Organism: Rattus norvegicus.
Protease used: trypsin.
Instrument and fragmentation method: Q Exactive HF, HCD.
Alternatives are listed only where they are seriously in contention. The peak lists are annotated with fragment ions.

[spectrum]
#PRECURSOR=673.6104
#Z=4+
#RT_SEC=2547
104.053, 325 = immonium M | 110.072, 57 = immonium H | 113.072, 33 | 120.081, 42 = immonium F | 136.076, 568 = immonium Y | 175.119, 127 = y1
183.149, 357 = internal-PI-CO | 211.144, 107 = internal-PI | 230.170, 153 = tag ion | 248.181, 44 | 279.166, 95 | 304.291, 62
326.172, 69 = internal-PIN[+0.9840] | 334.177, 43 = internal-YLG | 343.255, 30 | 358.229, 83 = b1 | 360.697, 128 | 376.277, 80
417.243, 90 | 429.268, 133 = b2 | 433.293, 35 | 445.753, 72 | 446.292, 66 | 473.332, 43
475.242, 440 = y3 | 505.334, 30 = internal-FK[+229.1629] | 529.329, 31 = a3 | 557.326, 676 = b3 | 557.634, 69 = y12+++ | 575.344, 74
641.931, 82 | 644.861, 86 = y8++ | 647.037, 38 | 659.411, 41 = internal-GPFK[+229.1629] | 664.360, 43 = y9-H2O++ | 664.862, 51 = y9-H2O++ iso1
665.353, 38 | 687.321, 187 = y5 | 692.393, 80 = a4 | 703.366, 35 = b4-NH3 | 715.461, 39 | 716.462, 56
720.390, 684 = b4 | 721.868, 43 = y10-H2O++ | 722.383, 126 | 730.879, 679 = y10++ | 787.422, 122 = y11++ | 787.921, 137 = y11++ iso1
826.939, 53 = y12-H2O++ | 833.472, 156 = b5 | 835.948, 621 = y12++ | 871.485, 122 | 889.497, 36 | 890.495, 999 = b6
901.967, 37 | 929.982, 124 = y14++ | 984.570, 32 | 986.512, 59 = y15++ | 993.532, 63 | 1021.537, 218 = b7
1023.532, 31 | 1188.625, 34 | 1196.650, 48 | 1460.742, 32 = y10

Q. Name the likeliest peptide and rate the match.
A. [+229.1629]-QAQYLGMPIN[+0.9840]GPFK[+229.1629]PDHYR (probable)

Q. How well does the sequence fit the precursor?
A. The error is +3.0 ppm, given a calculated m/z of 673.6084.

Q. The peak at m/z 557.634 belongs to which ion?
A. The ion observed at m/z 557.634 is y12+++. It represents the last 12 residues (PINGPFKPDHYR), charge 3+.

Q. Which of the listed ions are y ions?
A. y1, y3, y5, y8, y10, y11, y12, y14 and y15.